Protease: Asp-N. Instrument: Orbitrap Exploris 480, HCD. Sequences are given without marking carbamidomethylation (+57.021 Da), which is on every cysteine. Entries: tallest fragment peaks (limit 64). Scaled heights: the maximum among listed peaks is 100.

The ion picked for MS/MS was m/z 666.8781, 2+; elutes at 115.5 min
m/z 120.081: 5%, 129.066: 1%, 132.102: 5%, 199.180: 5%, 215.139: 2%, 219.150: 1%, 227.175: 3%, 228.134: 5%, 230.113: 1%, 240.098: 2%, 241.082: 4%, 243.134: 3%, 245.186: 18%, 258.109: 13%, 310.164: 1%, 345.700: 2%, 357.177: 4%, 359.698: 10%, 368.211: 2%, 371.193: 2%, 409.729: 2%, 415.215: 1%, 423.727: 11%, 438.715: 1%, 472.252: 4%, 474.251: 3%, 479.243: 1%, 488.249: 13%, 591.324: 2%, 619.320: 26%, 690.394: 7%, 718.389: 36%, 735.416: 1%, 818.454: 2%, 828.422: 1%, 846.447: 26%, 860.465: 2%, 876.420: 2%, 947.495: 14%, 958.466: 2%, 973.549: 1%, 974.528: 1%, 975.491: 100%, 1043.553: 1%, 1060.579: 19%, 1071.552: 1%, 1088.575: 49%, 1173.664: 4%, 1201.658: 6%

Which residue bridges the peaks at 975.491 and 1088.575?
The observed gap, 113.084, agrees with the residue mass of leucine or isoleucine (L/I), 113.084.

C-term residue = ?
It is leucine or isoleucine (L/I).

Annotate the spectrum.
132.102 y1 | 245.186 y2 | 472.252 b4 | 619.320 b5 | 310.164 b5²⁺ | 718.389 b6 | 359.698 b6²⁺ | 846.447 b7 | 423.727 b7²⁺ | 975.491 b8 | 488.249 b8²⁺ | 1088.575 b9 | 1201.658 b10 | 227.175 y2-H2O | 415.215 b7-NH3²⁺ | 958.466 b8-NH3 | 479.243 b8-H2O²⁺ | 1071.552 b9-NH3 | 591.324 a5 | 690.394 a6 | 818.454 a7 | 947.495 a8 | 1060.579 a9 | 1173.664 a10 | 215.139 int. EL-CO | 228.134 int. VQ | 230.113 int. QE-CO | 240.098 int. QE-H2O | 243.134 int. EL | 258.109 int. QE | 357.177 int. VQE | 371.193 int. QEL | 120.081 imm(F)

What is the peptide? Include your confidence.
DRSLFVQELLL 99%